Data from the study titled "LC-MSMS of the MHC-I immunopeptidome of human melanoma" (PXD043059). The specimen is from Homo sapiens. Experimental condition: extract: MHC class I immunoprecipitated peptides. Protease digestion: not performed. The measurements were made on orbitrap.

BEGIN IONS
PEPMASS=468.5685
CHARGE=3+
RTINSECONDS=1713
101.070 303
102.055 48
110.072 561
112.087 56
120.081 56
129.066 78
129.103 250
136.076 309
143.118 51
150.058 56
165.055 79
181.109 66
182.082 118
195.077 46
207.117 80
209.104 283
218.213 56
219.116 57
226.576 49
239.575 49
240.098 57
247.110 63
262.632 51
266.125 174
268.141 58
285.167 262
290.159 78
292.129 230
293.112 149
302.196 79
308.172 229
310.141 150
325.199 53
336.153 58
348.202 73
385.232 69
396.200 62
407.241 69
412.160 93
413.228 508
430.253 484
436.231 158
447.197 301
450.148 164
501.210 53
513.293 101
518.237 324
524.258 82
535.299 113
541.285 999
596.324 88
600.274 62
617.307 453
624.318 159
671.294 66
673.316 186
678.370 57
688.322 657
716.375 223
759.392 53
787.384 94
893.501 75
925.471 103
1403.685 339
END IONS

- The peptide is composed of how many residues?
  11 residues long.

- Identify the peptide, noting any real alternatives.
  RQQQM(+15.99)VVAHQY (prob. 0.99)

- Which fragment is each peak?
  {"101.07": "Q immonium", "110.07": "H immonium", "112.09": "R-17 immonium", "136.08": "Y immonium", "181.11": "AH-28 internal", "182.08": "y1", "207.12": "b3^2+", "209.10": "AH internal", "219.12": "M(+15.99)V-28 internal", "247.11": "M(+15.99)V internal", "262.63": "b4-17^2+", "266.13": "HQ internal", "268.14": "b2-17", "285.17": "b2", "292.13": "y2-18", "293.11": "y2-17", "308.17": "VAH internal", "310.14": "y2", "336.15": "b5-17^2+", "385.23": "a3", "396.20": "b3-17", "407.24": "VVAH internal", "413.23": "b3", "436.23": "VAHQ internal", "447.20": "y3", "501.21": "y4-17", "513.29": "a4", "518.24": "y4", "524.26": "b4-17", "541.29": "b4", "600.27": "y5-17", "617.31": "y5", "624.32": "b5-64", "671.29": "b5-17", "688.32": "b5", "716.38": "y6", "759.39": "a6", "787.38": "b6", "893.50": "b8-64", "1403.69": "prec"}

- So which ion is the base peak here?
  The peak at m/z 541.285 is assigned to b4, which represents the first 4 residues (RQQQ), charge 1+.

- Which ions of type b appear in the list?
  b2, b3, b4, b5 and b6.